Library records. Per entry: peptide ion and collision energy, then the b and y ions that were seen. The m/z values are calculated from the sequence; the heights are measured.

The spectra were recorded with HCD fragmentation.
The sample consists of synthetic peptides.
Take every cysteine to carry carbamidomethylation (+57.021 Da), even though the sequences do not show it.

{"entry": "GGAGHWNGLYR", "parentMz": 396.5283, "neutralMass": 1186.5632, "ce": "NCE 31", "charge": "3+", "peakList": [[115.050, 63.0, "b2"], [169.595, 6.7, "y2++"], [175.119, 100.0, "y1"], [186.087, 4.9, "b3"], [254.648, 0.7, "y4++"], [311.669, 9.6, "y5++"], [338.182, 96.2, "y2"], [340.649, 3.8, "b7++"], [380.168, 13.3, "b5"], [451.266, 23.2, "y3"], [473.238, 46.0, "y7++"], [501.749, 52.4, "y8++"], [508.288, 52.8, "y4"], [537.267, 44.6, "y9++"], [565.778, 12.7, "y10++"], [566.247, 4.1, "b6"], [622.331, 51.0, "y5"], [680.290, 4.4, "b7"], [737.311, 9.9, "b8"], [808.410, 64.5, "y6"], [850.395, 1.1, "b9"], [1013.459, 1.1, "b10"]]}

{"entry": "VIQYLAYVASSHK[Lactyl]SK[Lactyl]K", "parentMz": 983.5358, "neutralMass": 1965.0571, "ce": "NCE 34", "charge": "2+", "peakList": [[147.113, 12.1, "y1"], [213.160, 30.1, "b2"], [341.218, 100.0, "b3"], [347.229, 12.3, "y2"], [434.261, 14.4, "y3"], [504.282, 36.9, "b4"], [617.366, 12.6, "b5"], [634.377, 22.3, "y4"], [688.403, 12.3, "b6"], [771.436, 24.8, "y5"], [813.430, 5.2, "y13++"], [851.466, 5.1, "b7"], [858.468, 20.5, "y6"], [877.460, 5.7, "y14++"], [945.500, 43.3, "y7"], [1016.537, 69.8, "y8"], [1115.605, 52.0, "y9"], [1278.669, 77.6, "y10"], [1349.706, 74.4, "y11"], [1462.790, 34.6, "y12"], [1625.853, 19.8, "y13"]]}

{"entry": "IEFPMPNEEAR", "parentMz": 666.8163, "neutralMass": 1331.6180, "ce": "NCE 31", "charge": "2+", "peakList": [[175.119, 45.4, "y1"], [243.134, 100.0, "b2"], [246.156, 10.4, "y2"], [309.646, 0.3, "y5++"], [358.172, 13.4, "y6++"], [375.199, 1.3, "y3"], [390.202, 10.5, "b3"], [423.692, 3.8, "y7++"], [472.219, 13.9, "y8++"], [487.255, 7.0, "b4"], [504.241, 2.4, "y4"], [545.753, 20.2, "y9++"], [618.284, 6.7, "y5"], [715.337, 65.9, "y6"], [715.348, 65.9, "b6"], [846.377, 12.7, "y7"], [943.430, 85.8, "y8"], [1087.476, 0.9, "b9"], [1090.499, 22.8, "y9"], [1158.514, 0.5, "b10"], [1219.541, 1.4, "y10"]]}

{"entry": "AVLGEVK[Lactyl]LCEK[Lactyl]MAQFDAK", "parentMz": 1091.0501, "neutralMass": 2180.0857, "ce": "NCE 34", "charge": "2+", "peakList": [[147.113, 39.2, "y1"], [171.113, 88.2, "b2"], [218.150, 73.1, "y2"], [284.197, 26.6, "b3"], [333.177, 39.8, "y3"], [341.218, 23.5, "b4"], [470.261, 65.0, "b5"], [480.245, 73.5, "y4"], [569.329, 18.9, "b6"], [608.304, 53.0, "y5"], [679.341, 100.0, "y6"], [769.445, 21.6, "b7"], [810.381, 61.9, "y7"], [882.529, 6.0, "b8"], [1010.498, 39.4, "y8"], [1139.540, 30.6, "y9"]]}

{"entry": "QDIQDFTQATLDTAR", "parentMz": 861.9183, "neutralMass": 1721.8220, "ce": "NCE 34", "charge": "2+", "peakList": [[175.119, 43.7, "y1"], [244.093, 100.0, "b2"], [246.156, 9.8, "y2"], [347.204, 75.1, "y3"], [357.177, 54.0, "b3"], [374.203, 2.5, "y7++"], [438.233, 4.5, "y8++"], [462.231, 25.2, "y4"], [485.235, 4.5, "b4"], [575.315, 18.3, "y5"], [600.262, 3.3, "b5"], [676.362, 40.0, "y6"], [747.331, 1.6, "b6"], [747.400, 55.4, "y7"], [875.458, 44.8, "y8"], [976.506, 90.1, "y9"], [1123.574, 78.4, "y10"], [1238.601, 90.1, "y11"], [1366.660, 52.2, "y12"], [1376.633, 2.1, "b12"], [1479.744, 17.3, "y13"], [1548.718, 2.3, "b14"], [1594.771, 5.3, "y14"]]}